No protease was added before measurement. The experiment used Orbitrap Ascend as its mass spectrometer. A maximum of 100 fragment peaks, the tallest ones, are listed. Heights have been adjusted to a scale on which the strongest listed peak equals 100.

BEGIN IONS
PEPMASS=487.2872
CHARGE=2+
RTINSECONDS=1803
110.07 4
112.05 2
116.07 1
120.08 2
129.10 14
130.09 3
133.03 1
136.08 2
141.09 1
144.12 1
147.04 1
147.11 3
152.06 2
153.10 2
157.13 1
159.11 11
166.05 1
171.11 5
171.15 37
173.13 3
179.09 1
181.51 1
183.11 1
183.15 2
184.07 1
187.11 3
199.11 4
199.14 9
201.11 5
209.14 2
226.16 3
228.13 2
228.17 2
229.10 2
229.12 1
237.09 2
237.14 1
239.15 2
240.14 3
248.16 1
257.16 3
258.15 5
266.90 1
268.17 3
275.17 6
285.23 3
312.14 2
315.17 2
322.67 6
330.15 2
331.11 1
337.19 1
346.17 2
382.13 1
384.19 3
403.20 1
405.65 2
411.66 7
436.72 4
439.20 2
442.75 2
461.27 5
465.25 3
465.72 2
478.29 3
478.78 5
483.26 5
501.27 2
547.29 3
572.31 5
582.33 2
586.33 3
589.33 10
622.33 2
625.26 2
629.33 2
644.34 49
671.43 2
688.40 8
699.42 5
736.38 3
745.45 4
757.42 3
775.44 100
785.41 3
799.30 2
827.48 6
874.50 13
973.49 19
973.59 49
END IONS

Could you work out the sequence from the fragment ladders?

The precursor's neutral mass is 972.560 Da, given m/z 487.2872 and charge 2+.

y series, read from the C-terminus, beginning at water plus a proton (19.018):
y1 147.11: +128.09 = K
y2 275.17: +128.06 = Q
y4 461.27: +186.10 = a gap that may be S + V (this step gives no order)
y5 589.33: +128.06 = Q
y6 688.40: +99.07 = V
y7 775.44: +87.04 = S
y8 874.50: +99.06 = V
MH+ minus the last y ion: 99.07 = V

Result: VVSVQ[gap 186.10]QK, incomplete where a mass is shown.

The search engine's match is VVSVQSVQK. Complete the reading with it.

- SV: calculated 186.100, observed 186.10
Its calculated mass is 972.560 Da, and the precursor gives 972.560.

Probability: 99%
Assigned peaks: 129.10 -> y1-18; 130.09 -> y1-17; 147.11 -> y1; 159.11 -> int. VS-28; 171.15 -> a2; 187.11 -> int. VS; 199.14 -> b2; 228.13 -> int. VQ; 257.16 -> y2-18; 258.15 -> y2-17; 268.17 -> b3-18; 275.17 -> y2; 315.17 -> int. SVQ; 461.27 -> y4; 478.29 -> precursor-18^2; 478.78 -> precursor-17^2; 572.31 -> y5-17; 582.33 -> b6-18; 589.33 -> y5; 688.40 -> y6; 757.42 -> y7-18; 775.44 -> y7; 827.48 -> b8; 874.50 -> y8